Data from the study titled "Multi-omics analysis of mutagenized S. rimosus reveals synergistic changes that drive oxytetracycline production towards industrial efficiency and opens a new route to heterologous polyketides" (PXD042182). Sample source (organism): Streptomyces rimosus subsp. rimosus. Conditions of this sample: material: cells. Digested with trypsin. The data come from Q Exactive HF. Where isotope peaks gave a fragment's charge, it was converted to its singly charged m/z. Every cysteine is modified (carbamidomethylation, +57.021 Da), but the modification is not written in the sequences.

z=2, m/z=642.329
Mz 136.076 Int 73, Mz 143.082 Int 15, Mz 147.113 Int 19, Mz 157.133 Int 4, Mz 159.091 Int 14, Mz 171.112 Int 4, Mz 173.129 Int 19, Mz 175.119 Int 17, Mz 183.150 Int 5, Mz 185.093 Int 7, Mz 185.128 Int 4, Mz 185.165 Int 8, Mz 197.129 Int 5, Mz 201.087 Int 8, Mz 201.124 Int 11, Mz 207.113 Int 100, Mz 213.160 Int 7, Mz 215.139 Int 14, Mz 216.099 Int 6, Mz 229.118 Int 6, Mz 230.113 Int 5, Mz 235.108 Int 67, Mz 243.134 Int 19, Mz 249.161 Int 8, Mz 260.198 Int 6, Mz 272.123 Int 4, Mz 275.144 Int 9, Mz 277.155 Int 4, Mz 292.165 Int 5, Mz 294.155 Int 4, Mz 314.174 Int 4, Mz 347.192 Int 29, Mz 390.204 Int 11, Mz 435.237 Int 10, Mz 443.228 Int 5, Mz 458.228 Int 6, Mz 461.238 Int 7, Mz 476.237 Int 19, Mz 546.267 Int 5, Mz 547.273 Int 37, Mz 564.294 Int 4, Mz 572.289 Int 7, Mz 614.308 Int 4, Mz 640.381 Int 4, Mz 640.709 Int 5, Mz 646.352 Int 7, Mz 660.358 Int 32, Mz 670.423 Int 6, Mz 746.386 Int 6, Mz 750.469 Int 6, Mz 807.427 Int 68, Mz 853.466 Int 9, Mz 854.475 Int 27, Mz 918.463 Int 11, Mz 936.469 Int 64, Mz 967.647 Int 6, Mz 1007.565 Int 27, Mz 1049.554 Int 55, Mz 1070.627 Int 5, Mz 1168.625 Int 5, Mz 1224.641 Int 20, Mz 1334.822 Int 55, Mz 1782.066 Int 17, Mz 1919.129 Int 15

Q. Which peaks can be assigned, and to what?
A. 147.113 is y1+, 347.192 is y3+, 476.237 is y4+, 547.273 is y5+, 660.358 is y6+, 807.427 is y7+, 936.469 is y8+, 1049.554 is y9+, 235.108 is b2+, 458.228 is y4-H2O+, 918.463 is y8-H2O+, 207.113 is a2+, 157.133 is internal-LA-CO, 185.128 is internal-LA, 201.087 is internal-AE, 215.139 is internal-LE-CO, 243.134 is internal-LE, 249.161 is internal-YL-CO, 272.123 is internal-AEA, 277.155 is internal-YL, 314.174 is internal-LAE, 390.204 is internal-LEF, 461.238 is internal-EFLA, 136.076 is Imm-Y

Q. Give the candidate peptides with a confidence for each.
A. AYLEFLAEAEK - secure

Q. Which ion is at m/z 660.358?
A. At m/z 660.358: y6+, corresponding to the last 6 residues (LAEAEK), charge 1+.

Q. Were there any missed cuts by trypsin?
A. Missed cleavages: none.

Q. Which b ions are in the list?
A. b2.

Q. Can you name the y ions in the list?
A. y1, y3, y4, y5, y6, y7, y8 and y9.